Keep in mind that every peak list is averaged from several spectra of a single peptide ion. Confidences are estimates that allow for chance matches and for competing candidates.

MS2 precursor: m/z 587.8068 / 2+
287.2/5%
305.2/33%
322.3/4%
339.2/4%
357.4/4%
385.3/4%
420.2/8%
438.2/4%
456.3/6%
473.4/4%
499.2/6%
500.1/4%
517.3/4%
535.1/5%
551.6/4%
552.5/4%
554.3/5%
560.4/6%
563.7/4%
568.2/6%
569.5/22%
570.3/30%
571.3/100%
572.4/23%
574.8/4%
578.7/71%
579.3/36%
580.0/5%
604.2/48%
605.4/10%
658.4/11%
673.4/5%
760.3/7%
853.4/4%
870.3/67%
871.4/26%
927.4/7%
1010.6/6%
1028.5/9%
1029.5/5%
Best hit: RISVDSPDGTK
Match confidence: secure
Other candidates: -
Chemical formula: C48H83N15O19; Theoretical neutral mass: 1173.5990 Da; Bonds covered: 7 of 10; Source protein: rRNA 2'-O-methyltransferase fibrillarin (fib1, P35551); Order taken from the database: R1-V4
Interpreted peaks:
y3 305.2
y4 420.2
y5 517.3
y6 604.2
b4 456.3
b5 571.3
b6 658.4
b8 870.3
b9 927.4
b10 1028.5
y3-18 287.2
y5-18 499.2
b3-18 339.2
b4-18 438.2
b5-17 554.3
b8-17 853.4
b10-18 1010.6
p-18^2+ 578.7
b5 13C 572.4
b8 13C 871.4
b10 13C 1029.5

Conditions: The sample was obtained from Schizosaccharomyces pombe. Peptide fragmentation: CID. The fragment scans are low resolution (about ±0.5 m/z).